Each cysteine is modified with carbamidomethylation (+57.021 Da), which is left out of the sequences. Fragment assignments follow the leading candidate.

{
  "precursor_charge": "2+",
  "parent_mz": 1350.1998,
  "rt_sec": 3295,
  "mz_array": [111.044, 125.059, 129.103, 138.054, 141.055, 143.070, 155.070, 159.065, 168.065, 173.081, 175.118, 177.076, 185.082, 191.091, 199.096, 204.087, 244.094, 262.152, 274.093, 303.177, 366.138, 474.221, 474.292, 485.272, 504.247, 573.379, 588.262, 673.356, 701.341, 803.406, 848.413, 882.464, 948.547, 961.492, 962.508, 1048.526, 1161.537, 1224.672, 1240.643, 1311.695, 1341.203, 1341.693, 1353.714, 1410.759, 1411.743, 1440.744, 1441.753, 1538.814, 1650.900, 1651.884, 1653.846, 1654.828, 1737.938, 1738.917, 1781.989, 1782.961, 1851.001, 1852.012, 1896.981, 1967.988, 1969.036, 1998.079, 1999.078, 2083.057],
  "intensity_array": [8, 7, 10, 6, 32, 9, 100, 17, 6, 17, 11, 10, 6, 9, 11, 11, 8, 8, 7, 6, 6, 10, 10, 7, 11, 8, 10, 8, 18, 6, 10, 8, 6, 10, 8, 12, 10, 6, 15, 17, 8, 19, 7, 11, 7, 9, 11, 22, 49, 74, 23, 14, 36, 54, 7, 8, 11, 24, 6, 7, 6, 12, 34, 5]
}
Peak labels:
  175.118 y1
  244.094 int DGA
  262.152 y2
  504.247 b4
  573.379 y5
  803.406 b7
  882.464 y16-H2O²⁺
  948.547 y8
  1161.537 b10
  1224.672 y10
  1311.695 y11
  1341.203 precursor-H2O²⁺
  1341.693 precursor-NH3²⁺
  1410.759 y12
  1538.814 y14
  1653.846 y15
  1896.981 y17
  1967.988 y18
  2083.057 y19
Match: IFQDLDADKDGAVSFEEFVVLVSR, probable, 90%
Molecular formula: C122H187N29O40; Mass error: +13.3 ppm; Cleavages seen: 13 of 23; Taxon: Bos taurus; Measured neutral mass: 2698.385 Da

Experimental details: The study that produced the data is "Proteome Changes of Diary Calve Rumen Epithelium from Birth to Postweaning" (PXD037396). Taxon: Bos taurus. Sample conditions: strain: Holstein; material: rumen epithelium. Cleaved with trypsin. Data were collected with HCD fragmentation on Q Exactive HF.